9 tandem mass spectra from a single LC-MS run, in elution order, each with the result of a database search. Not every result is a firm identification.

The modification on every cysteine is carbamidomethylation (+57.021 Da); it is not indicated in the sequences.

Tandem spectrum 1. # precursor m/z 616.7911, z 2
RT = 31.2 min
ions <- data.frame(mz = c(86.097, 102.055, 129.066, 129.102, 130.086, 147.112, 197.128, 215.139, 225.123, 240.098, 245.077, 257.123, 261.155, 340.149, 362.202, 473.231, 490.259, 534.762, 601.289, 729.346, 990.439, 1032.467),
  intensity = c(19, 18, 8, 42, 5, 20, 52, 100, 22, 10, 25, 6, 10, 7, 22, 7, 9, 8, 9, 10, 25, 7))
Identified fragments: 147.112 y1 +K, 362.202 y4 +SAG, 490.259 y5 +Q, 129.102 y1-H2O, 130.086 y1-NH3, 473.231 y5-NH3, 102.055 imm. E
Ranked matches:
1) KDEDGTPQSAGK, 0.90
2) EIDEQQQTNK, 0.05
Mass error: -0.3 ppm; From protein: Uncharacterized protein (LOC100803339, I1M8E0); Residues: 2-13; Measured neutral mass: 1231.568 Da

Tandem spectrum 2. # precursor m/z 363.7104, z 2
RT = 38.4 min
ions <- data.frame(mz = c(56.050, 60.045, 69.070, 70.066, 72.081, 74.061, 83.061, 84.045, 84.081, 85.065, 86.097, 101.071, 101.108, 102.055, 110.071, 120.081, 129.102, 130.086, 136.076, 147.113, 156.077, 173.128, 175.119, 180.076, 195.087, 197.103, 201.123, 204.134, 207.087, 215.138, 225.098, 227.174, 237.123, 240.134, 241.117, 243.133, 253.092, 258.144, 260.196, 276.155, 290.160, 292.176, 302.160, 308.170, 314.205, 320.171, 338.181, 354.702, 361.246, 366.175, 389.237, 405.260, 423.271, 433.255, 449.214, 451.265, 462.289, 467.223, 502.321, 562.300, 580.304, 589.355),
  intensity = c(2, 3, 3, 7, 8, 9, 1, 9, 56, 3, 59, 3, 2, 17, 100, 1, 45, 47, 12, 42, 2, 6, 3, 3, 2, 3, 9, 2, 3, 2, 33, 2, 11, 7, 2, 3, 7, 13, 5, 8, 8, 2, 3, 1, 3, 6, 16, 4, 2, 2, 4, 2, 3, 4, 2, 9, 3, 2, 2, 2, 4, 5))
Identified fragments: no ion series assigned
Ranked matches: not identified
Measured neutral mass: 725.406 Da

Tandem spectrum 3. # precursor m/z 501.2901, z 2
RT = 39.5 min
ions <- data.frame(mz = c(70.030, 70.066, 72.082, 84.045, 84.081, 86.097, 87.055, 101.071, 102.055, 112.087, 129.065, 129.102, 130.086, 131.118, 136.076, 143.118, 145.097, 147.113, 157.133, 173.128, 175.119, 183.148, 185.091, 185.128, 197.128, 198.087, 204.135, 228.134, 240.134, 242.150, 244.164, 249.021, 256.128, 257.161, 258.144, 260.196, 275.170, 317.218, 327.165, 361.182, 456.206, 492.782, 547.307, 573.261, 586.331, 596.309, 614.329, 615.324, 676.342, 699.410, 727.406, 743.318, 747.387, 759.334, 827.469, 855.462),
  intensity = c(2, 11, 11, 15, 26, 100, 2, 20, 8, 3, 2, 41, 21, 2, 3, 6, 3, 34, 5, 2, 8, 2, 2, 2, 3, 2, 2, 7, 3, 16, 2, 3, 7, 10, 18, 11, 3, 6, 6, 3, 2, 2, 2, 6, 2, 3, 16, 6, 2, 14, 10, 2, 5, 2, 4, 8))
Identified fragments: 147.113 y1 +K, 204.135 y2 +G, 317.218 y3 +I, 257.161 b2 +QK, 614.329 b6, 855.462 b9 +AIG, 129.102 y1-H2O, 130.086 y1-NH3, 727.406 y8-H2O, 240.134 b2-NH3, 596.309 b6-H2O, 101.071 a1, 586.331 a6, 827.469 a9, 492.782 prec-NH3^2+, 157.133 int. AI-CO, 185.128 int. AI, 242.150 int. AIG, 84.045 imm. Q-NH3, 84.081 imm. K-NH3, 86.097 imm. L/I
Ranked matches:
1) QKGGKDAIGK, 0.65
2) none of these, 0.35
Measured neutral mass: 1000.566 Da

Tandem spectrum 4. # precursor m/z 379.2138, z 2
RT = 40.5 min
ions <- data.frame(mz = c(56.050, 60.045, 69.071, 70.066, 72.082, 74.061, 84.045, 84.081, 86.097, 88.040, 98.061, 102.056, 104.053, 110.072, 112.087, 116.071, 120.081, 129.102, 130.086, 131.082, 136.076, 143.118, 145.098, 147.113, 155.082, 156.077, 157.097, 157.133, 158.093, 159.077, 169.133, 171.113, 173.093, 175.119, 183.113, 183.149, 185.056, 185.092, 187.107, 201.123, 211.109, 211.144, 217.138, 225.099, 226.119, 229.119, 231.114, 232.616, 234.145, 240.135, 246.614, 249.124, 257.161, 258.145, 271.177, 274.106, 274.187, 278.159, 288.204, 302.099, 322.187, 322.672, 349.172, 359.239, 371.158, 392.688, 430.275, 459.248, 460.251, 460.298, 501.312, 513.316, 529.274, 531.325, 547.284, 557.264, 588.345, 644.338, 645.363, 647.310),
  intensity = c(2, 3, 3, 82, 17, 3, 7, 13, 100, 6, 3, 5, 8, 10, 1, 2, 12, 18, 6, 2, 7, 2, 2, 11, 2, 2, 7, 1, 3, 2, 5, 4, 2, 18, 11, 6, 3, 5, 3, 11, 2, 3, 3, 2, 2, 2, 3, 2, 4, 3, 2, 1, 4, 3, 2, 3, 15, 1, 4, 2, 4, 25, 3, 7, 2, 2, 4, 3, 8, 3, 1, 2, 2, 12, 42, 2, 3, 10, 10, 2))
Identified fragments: 175.119 y1 +R, 274.187 y2 +V, 460.251 y4 +GE, 547.284 y5 +S, 644.338 y6 +P, 322.672 y6^2+, 211.144 b2 +LP, 158.093 y1-NH3, 257.161 y2-NH3, 529.274 y5-H2O, 183.149 a2, 157.097 int. PS-CO, 185.092 int. PS, 201.123 int. EV-CO, 211.109 int. EV-H2O, 229.119 int. EV, 274.106 int. SGE, 371.158 int. PSGE, 60.045 imm. S, 70.066 imm. P, 72.082 imm. V, 84.045 imm. E-H2O, 86.097 imm. L/I, 102.056 imm. E, 112.087 imm. R-NH3
Ranked matches:
1) LPSGEVR, 0.65
2) none of these, 0.35
Measured neutral mass: 756.413 Da
Probable co-eluting peptide: IGSAGVVR, charge 2, m/z 379.73; its peaks: 171.113 b2, 258.145 b3, 430.275 y4, 501.312 y5, 588.345 y6

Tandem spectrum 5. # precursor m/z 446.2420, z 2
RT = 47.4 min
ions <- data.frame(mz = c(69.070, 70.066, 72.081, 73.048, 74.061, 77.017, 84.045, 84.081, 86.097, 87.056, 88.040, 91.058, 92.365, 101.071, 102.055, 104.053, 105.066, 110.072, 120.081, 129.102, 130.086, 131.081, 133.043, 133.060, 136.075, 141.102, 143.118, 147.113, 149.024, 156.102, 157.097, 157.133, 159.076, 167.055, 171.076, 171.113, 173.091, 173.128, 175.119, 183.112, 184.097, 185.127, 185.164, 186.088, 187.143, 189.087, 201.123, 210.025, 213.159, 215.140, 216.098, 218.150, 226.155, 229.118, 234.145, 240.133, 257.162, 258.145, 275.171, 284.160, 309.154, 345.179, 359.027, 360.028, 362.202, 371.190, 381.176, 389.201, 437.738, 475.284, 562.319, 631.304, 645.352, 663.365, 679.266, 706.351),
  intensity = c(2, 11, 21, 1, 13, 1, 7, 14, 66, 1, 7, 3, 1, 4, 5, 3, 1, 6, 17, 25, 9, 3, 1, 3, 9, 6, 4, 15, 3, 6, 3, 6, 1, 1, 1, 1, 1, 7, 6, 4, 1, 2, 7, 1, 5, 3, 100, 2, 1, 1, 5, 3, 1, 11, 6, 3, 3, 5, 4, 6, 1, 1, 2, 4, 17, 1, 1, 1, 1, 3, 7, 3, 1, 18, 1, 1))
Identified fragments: 147.113 y1 +K, 275.171 y2 +Q, 362.202 y3 +S, 475.284 y4 +I, 562.319 y5 +S, 663.365 y6 +T, 229.118 b2 +DI, 129.102 y1-H2O, 130.086 y1-NH3, 257.162 y2-H2O, 258.145 y2-NH3, 345.179 y3-NH3, 645.352 y6-H2O, 88.040 a1, 201.123 a2, 171.076 int. TS-H2O, 187.143 int. IT-CO, 189.087 int. TS, 215.140 int. IT, 216.098 int. SQ, 389.201 int. TSIS, 74.061 imm. T, 84.045 imm. Q-NH3, 84.081 imm. K-NH3, 86.097 imm. L/I, 101.071 imm. Q
Ranked matches:
1) DITSISQK, 0.98
Mass error: -1.6 ppm; From protein: Complex III subunit II (LOC100799274, A0A0R0ILS3); Residues: 473-480; Measured neutral mass: 890.469 Da

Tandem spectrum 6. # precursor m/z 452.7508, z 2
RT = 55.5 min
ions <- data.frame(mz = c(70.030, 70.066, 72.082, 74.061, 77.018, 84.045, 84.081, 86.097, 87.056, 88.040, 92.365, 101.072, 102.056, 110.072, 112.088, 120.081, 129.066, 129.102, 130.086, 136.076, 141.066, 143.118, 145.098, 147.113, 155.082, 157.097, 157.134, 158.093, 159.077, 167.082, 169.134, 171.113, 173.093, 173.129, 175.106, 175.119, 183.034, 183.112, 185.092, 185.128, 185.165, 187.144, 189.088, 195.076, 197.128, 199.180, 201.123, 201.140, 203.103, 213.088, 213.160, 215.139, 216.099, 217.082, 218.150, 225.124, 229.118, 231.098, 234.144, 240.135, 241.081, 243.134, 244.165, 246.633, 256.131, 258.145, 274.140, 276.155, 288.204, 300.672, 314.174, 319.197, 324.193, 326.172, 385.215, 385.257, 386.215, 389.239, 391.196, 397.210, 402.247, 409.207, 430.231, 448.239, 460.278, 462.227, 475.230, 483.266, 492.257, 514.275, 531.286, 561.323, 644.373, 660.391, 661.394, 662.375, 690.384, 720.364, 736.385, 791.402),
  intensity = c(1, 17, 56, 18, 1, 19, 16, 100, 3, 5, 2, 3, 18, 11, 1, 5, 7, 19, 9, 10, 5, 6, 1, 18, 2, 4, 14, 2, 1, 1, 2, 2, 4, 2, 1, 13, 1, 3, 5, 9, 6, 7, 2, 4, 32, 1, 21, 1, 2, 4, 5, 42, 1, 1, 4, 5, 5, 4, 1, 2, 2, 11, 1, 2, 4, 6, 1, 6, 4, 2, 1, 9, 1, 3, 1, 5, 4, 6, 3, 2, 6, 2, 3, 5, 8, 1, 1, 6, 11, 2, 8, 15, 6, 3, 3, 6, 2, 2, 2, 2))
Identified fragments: 147.113 y1 +K, 276.155 y2 +E, 389.239 y3 +L, 460.278 y4 +A, 561.323 y5 +T, 662.375 y6 +T, 243.134 b2 +EL, 129.102 y1-H2O, 130.086 y1-NH3, 258.145 y2-H2O, 225.124 b2-H2O, 326.172 b3-H2O, 102.056 a1, 215.139 a2, 256.131 int. TTA-H2O, 274.140 int. TTA, 314.174 int. ALE, 74.061 imm. T, 84.045 imm. E-H2O, 84.081 imm. K-NH3, 86.097 imm. L/I
Ranked matches:
1) ELTTALEK, 0.95
Mass error: -4.7 ppm; Measured neutral mass: 903.487 Da

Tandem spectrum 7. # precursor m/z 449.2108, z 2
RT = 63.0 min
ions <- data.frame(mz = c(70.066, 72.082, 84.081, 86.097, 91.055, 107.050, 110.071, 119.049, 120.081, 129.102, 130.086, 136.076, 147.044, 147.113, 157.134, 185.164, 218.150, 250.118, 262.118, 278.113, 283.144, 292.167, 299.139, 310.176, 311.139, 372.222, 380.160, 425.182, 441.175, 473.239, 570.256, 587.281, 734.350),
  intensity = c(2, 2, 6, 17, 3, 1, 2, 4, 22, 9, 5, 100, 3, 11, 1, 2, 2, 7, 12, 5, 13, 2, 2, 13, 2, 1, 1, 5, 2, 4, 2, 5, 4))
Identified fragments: no ion series assigned
Ranked matches: no peptide assigned
Measured neutral mass: 896.407 Da

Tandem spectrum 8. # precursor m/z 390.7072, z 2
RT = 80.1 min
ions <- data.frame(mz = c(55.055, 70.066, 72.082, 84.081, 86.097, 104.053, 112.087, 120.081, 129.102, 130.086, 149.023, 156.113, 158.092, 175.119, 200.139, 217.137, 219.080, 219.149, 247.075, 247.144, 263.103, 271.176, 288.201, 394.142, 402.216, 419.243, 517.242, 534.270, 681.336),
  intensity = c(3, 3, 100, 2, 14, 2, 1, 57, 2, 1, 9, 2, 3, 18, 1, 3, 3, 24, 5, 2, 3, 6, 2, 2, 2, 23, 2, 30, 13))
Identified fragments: no ion series assigned
Ranked matches: no reliable match
Measured neutral mass: 779.400 Da

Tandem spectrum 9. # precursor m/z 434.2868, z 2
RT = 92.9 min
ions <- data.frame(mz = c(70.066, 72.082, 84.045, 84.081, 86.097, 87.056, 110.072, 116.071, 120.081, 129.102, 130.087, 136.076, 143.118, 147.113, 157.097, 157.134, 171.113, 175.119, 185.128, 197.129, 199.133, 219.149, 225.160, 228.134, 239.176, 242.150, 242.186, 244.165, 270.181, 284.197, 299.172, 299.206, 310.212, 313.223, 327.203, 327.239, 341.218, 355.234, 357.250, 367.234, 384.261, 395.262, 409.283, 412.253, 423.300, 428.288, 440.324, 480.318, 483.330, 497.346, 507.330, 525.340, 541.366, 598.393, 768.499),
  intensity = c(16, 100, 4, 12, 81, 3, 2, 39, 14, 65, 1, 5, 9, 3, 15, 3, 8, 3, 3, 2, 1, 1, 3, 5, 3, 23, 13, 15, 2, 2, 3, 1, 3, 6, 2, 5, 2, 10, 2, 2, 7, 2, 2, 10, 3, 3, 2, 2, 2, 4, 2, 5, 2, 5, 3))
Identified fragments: 116.071 y1 +P, 244.165 y2 +K, 357.250 y3 +L, 428.288 y4 +A, 541.366 y5 +L, 598.393 y6 +G, 768.499 y8 +GL, 157.097 b2 +VG, 270.181 b3 +L, 327.203 b4 +G, 129.102 a2, 242.186 a3, 299.206 a4, 143.118 int. GL-CO, 157.134 int. LA-CO, 171.113 int. GL, 185.128 int. LA, 228.134 int. GLG, 242.150 int. GLA, 284.197 int. LGL, 313.223 int. ALK, 341.218 int. GLGL, 355.234 int. LGLA, 70.066 imm. P, 72.082 imm. V, 84.081 imm. K-NH3, 86.097 imm. L/I
Ranked matches:
1) VGLGLALKP, 0.90
2) VGLAVALKP, 0.10
Mass error: +0.1 ppm; Measured neutral mass: 866.559 Da

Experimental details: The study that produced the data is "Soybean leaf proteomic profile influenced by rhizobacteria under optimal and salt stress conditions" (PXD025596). The sample was taken from Glycine max. The sample: material: leaf; setting: growth chamber, vermiculite; time: 28 days after planting. The protease here was trypsin. Data acquired on Q Exactive HF.